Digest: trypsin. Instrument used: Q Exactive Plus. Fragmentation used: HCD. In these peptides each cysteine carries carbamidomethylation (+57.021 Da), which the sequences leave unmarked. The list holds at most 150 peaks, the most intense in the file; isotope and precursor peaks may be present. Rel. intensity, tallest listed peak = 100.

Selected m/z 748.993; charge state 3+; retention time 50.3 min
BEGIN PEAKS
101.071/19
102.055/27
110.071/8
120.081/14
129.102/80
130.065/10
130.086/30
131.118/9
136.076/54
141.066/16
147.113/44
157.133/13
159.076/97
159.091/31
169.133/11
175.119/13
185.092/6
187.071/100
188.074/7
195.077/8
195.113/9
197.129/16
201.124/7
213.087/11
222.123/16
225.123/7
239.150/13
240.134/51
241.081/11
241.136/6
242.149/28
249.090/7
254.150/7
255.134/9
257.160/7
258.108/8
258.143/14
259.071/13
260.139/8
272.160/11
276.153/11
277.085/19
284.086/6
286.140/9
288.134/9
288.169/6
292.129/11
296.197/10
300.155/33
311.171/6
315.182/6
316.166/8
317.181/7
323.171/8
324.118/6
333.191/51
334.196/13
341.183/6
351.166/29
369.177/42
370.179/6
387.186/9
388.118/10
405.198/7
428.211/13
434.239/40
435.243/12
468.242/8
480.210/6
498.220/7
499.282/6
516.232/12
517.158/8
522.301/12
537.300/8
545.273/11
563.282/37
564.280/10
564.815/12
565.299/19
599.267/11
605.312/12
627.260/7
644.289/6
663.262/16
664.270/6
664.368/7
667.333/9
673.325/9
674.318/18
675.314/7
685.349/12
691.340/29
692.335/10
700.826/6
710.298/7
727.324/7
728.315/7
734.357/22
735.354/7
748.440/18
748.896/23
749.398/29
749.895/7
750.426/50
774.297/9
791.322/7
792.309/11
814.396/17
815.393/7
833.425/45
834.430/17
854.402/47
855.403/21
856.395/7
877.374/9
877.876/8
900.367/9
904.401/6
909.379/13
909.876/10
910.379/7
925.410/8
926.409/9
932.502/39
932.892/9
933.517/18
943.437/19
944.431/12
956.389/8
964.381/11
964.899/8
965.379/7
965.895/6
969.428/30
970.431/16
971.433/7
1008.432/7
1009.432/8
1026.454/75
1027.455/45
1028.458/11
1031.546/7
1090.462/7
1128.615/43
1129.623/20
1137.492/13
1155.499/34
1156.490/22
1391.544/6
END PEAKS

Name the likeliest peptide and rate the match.
DALQKEEEM(+15.99)EGDYQETWK (prob. 99%)

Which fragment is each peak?
imm Q (101.071); imm E (102.055); y1-H2O (129.102); y1-NH3 (130.086); imm Y (136.076); y1 (147.113); a2 (159.076); imm W (159.091); b2 (187.071); b2 M+1 (188.074); int KE-H2O (240.134); int KE-H2O M+1 (241.136); int LQ (242.149); int EM(+15.99)-CO (249.090); int QK (257.160); int QE (258.108); int KE (258.143); int TW-CO (260.139); a3 (272.160); int EM(+15.99) (277.085); int TW (288.134); int YQ (292.129); b3 (300.155); y2-H2O (315.182); y2-NH3 (316.166); y2 (333.191); y2 M+1 (334.196); int KEE-H2O (369.177); int KEE-H2O M+1 (370.179); int KEE (387.186); b4 (428.211); y3 (434.239); y3 M+1 (435.243); int KEEE (516.232); y4-H2O (545.273); y4 (563.282); y4 M+1 (564.280); b6-H2O (667.333); y5-H2O (673.325); y5-NH3 (674.318); b6 (685.349); y5 (691.340); b7 (814.396); b7 M+1 (815.393); y6 (854.402); y6 M+1 (855.403); y14-H2O++ (900.367); y14++ (909.379); y14++ M+1 (909.876); y14++ M+2 (910.379); b8-NH3 (926.409); b8 (943.437); y15-NH3++ (964.899); y7 (969.428); y7 M+1 (970.431); y7 M+2 (971.433); y8-H2O (1008.432); y8-NH3 (1009.432); y8 (1026.454); y8 M+1 (1027.455); y8 M+2 (1028.458); b9 (1090.462); y9-H2O (1137.492); y9 (1155.499)

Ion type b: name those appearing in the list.
b2, b3, b4, b6, b7, b8 and b9.

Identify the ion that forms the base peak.
The ion b2 accounts for m/z 187.071: the first 2 residues (DA), charge 1+.